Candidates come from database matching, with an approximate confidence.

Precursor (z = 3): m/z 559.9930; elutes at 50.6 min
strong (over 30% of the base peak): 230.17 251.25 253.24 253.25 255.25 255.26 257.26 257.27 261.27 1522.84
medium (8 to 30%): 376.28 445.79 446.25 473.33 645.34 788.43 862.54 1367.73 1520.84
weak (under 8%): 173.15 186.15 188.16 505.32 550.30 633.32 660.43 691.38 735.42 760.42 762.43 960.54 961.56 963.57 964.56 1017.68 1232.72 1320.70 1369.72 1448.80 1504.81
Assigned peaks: y1 +K[TMT6plex] = 376.28; y2 +E = 505.32; y4 +GE = 691.38; y5 +P = 788.43; y7 +SK[TMT6plex] = 1232.72; b2 +[TMT6plex]-TD = 446.25; tag ion = 230.17
Proposed peptide: [TMT6plex]-TDSK[TMT6plex]PGEEK[TMT6plex], good, 90%
Mass error: +1.1 ppm; Explained intensity: 15%

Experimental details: Species: Cyprinodon variegatus. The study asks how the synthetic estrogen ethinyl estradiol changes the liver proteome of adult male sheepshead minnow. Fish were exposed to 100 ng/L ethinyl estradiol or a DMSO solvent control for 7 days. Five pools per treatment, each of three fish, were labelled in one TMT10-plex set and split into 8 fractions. Experimental condition: run type: fraction series; material: liver; sex: male; TMT mix: 5 ethinyl estradiol 100 ng/L pools and 5 solvent control (DMSO) pools; time: 7 days exposure. Digest: trypsin. The experiment used LTQ Orbitrap Elite as its mass spectrometer.